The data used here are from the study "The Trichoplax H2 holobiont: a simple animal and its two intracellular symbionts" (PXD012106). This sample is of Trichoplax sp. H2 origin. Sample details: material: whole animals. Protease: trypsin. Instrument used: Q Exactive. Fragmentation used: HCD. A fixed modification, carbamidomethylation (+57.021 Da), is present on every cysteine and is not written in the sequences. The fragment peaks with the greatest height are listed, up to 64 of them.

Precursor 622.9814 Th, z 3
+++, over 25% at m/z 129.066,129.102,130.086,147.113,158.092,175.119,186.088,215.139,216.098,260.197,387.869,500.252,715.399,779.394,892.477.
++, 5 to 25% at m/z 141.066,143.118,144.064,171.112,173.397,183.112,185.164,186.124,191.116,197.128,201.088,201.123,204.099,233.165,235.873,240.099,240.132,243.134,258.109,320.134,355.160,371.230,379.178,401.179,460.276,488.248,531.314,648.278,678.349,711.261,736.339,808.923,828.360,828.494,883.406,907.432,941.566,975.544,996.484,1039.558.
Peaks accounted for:
129.102 → y1-H2O+
779.394 → y7+
147.113 → y1+
715.399 → y7-CH4SO+
186.088 → b2+
158.092 → a2+
892.477 → y8+
260.197 → y2+
500.252 → b5+
130.086 → y1-NH3+
1039.558 → y9+
371.230 → y3-H2O+
531.314 → y5+
678.349 → y6+
460.276 → y4+
401.179 → b4+
Best candidate: NATNVEQAFLTM(ox)AAEIK
Conf.: almost certain, 99%
Also possible: -
Molecular formula: C80H131N21O28S | Theoretical neutral mass: 1865.9193 Da | Matched intensity: 51% | Protein match: GTP-binding protein o-rab1 (TRIADDRAFT_49844, B3RKM7) | Protein positions: 154-170 | Neutral mass: 1865.922 Da